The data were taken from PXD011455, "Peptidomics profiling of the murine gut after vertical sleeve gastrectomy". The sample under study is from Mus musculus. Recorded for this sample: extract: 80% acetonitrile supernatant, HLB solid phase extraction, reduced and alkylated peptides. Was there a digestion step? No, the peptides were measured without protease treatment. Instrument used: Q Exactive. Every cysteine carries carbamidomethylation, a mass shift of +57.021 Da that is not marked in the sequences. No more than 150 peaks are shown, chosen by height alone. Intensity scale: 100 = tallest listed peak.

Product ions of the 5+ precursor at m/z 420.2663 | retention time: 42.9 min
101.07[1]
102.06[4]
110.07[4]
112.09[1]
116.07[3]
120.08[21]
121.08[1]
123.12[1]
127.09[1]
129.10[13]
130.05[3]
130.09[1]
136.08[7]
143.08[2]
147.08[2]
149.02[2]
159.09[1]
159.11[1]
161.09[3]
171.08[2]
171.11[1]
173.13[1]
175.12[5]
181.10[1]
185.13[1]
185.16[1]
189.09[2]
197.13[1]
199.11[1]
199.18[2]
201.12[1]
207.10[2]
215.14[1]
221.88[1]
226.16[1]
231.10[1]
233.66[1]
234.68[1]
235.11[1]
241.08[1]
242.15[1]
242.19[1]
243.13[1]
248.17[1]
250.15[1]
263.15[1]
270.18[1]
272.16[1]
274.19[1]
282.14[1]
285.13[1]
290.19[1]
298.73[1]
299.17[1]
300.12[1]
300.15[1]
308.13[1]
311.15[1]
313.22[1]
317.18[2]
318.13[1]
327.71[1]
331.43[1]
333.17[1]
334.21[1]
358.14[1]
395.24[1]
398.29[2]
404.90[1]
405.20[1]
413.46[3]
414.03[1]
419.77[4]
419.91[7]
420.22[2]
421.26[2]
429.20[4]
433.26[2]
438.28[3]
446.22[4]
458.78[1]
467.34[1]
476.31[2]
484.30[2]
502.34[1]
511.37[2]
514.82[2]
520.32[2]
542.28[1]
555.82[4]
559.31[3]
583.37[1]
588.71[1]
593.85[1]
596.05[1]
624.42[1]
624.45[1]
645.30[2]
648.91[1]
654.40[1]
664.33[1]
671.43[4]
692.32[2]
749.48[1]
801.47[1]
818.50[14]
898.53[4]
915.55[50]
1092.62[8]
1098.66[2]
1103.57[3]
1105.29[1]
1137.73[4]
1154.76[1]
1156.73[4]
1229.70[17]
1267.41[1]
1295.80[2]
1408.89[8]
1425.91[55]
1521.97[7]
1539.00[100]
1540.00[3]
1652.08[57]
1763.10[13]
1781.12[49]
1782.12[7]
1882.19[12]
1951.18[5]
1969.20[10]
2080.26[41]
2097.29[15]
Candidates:
  KSTELLIRKLPFQRLVR, 99%
Chemical formula: C96H169N29O23; Theoretical neutral mass: 2096.2946 Da; Mass error: +0.2 ppm; Intensity explained: 69%; Bond coverage: 13 of 16; Stretches of unproven order: S2-T3, Q13-L15
Ions assigned:
  101.07 imm(Q)
  102.06 imm(E)
  112.09 imm(R-NH3)
  120.08 imm(F)
  121.08 imm(F) isotope
  161.09 int. ST-CO
  171.08 int. ST-H2O
  175.12 y1
  189.09 int. ST
  199.11 b2-NH3
  215.14 int. EL-CO
  231.10 int. TE
  242.19 int. KL
  243.13 int. EL
  274.19 y2
  299.17 b3-H2O
  300.12 int. STE-H2O
  300.15 b3-NH3
  317.18 b3
  318.13 int. STE
  327.71 y5-NH3^2+
  398.29 int. IRK
  429.20 b4-NH3
  438.28 y10^3+
  446.22 b4
  511.37 int. LIRK
  514.82 y8^2+
  542.28 b5-NH3
  559.31 b5
  654.40 y5-NH3
  671.43 y5
  801.47 y6-NH3
  818.50 y6
  898.53 y7-NH3
  915.55 y7
  1156.73 y9
  1295.80 y10-NH3
  1425.91 y11
  1521.97 y12-NH3
  1539.00 y12
  1540.00 y12 isotope
  1652.08 y13
  1763.10 y14-H2O
  1781.12 y14
  1782.12 y14 isotope
  1951.18 y16-H2O
  1969.20 y16
  2097.29 parent